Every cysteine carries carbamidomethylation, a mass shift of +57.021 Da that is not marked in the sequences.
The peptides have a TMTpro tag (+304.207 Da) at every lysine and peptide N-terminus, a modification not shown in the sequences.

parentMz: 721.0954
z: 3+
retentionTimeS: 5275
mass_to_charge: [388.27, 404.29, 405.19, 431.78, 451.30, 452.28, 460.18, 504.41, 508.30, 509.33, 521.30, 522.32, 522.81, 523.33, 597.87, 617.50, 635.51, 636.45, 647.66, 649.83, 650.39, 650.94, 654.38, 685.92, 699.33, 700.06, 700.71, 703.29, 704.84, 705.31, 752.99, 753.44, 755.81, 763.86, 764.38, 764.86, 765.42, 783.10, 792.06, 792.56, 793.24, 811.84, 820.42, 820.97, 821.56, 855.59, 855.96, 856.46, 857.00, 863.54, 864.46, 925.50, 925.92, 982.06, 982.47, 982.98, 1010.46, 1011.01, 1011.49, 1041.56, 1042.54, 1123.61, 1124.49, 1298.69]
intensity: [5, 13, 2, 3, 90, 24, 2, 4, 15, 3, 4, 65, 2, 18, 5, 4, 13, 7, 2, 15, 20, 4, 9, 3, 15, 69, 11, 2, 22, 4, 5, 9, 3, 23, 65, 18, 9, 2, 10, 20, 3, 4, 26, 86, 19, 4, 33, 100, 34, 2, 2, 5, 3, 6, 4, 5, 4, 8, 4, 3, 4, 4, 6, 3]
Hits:
* VPLLNAEQEVELAK: 99%
Elemental formula: C85[13C]14H167N19[15N]4O29; Calculated monoisotopic mass: 2160.2651 Da; Precursor error: -0.3 ppm; Explained intensity: 48%; Cleavages seen: 7 of 13; Protein match: RNA polymerase sigma factor SigA (sigA, A0A291QGY4); Residues: 226-239; Taxon: Streptomyces formicae; Precursor neutral mass: 2160.264 Da; Residues whose order the peaks leave open: P2-E7, Q8-E9
Peaks accounted for: 451.30: y1, 522.32: y2, 635.51: y3, 764.38: y4, 863.54: y5, 404.29: b1, 1041.56: b7, 521.30: b7++, 1298.69: b9, 649.83: b9++, 699.33: b10++, 763.86: b11++, 820.42: b12++, 856.46: b13++, 504.41: y2-H2O, 405.19: b1 M+1, 452.28: y1 M+1, 636.45: y3 M+1

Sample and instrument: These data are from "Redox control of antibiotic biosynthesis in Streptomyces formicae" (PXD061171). Source organism: Streptomyces formicae. Sample conditions: material: whole-cell biomass; medium: SFM agar; time: 5 days growth. Protein cleavage by trypsin. Spectra were recorded on Orbitrap Eclipse using CID fragmentation. Fragments were measured at unit resolution, so match them within 0.5 m/z.